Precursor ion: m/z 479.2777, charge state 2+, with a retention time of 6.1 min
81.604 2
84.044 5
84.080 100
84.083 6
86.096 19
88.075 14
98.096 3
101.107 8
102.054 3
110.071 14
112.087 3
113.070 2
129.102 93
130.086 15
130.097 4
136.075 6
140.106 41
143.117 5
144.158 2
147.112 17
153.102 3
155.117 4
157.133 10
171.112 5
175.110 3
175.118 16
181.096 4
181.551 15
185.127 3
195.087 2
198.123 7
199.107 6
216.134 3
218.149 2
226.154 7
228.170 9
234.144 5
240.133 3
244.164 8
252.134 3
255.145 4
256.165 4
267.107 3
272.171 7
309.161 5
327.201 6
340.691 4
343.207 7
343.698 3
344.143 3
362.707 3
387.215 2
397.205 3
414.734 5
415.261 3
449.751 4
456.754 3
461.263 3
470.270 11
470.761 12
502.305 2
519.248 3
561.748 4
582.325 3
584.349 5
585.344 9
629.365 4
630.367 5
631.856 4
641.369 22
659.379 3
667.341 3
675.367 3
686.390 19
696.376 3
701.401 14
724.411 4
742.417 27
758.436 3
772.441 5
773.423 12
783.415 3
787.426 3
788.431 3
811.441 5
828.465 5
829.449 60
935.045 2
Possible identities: {"KSTGGK[Propionyl]APR": 0.90}
Molecular formula: C40H72N14O13 | Monoisotopic mass: 956.5403 Da | Error: +0.5 ppm | Explained intensity: 39% | Bond coverage: 7 of 8 | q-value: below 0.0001
Matched peaks: imm K-NH3 = 84.080 | a1 = 101.107 | imm R-NH3 = 112.087 | y1 = 175.118 | b2-H2O = 198.123 | b2-NH3 = 199.107 | b2 = 216.134 | y2-NH3 = 255.145 | y2 = 272.171 | y3 = 343.207 | b7(2+) = 343.698 | y7-H2O(2+) = 362.707 | parent-H2O(2+) = 470.270 | parent-NH3(2+) = 470.761 | y5 = 584.349 | y6 = 641.369 | y7-H2O = 724.411 | y7 = 742.417 | y8-H2O = 811.441 | y8 = 829.449

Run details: The study covers Escherichia coli and Homo sapiens. Sample details: strain: A549; material: cells; treatment: no fixation; dose: 1 mM labeling reagent; time: 30 min labeling; medium: Ham's F-12K with 10% FBS. Cleaved with trypsin. Spectra were recorded on Orbitrap Eclipse using HCD fragmentation.